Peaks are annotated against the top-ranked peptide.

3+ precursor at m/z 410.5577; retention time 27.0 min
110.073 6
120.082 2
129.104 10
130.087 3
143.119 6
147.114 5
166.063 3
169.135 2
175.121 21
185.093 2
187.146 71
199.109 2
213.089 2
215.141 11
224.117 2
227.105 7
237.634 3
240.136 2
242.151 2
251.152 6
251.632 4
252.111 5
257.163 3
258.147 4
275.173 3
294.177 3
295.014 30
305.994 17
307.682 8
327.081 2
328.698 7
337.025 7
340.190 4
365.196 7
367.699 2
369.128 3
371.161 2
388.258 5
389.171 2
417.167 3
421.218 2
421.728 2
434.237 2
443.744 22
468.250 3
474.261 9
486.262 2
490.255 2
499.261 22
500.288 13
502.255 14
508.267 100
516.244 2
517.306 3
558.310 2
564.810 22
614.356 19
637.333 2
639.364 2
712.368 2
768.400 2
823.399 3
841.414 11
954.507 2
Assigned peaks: y1 at 175.121, a2 at 187.146, b2 at 215.141, y5++ at 328.698, y7++ at 443.744, y8-H2O++ at 499.261, y4 at 500.288, y8++ at 508.267, int ETER at 516.244, y9++ at 564.810, y5-NH3 at 639.364, b6-H2O at 712.368, y6-NH3 at 768.400
Match: TLETERPLDR
Confidence: 99%
Not ruled out: none close
Mods: none | Elemental formula: C51H88N16O19 | Residues whose order the peaks leave open: T4-E5, P7-D9

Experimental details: Species of origin: Homo sapiens. Fragmentation by HCD.